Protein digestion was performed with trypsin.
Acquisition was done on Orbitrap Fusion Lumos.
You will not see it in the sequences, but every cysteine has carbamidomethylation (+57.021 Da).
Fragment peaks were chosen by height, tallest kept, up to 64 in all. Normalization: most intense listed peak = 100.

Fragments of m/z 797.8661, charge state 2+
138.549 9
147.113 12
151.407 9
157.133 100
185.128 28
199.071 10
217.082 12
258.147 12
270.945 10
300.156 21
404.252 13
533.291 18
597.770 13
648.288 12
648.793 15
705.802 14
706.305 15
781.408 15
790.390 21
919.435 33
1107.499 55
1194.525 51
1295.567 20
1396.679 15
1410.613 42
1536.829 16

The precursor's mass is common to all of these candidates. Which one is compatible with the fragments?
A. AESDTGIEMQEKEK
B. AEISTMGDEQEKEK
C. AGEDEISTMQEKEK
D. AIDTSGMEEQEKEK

Selected: D, AIDTSGMEEQEKEK. In terms of matched b and y ions, the counts are 3 for A, 6 for B, 3 for C and 14 for D.

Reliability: 0.99
Interpreted peaks:
147.113	y1
157.133	a2
185.128	b2
199.071	int(DT-H2O)
217.082	int(DT)
258.147	y2-H2O
300.156	b3
404.252	y3
533.291	y4
597.770	y10(2+)
648.288	y11(2+)
648.793	y11(2+) isotope
705.802	y12(2+)
706.305	y12(2+) isotope
790.390	y6
919.435	y7
1107.499	y9
1194.525	y10
1295.567	y11
1410.613	y12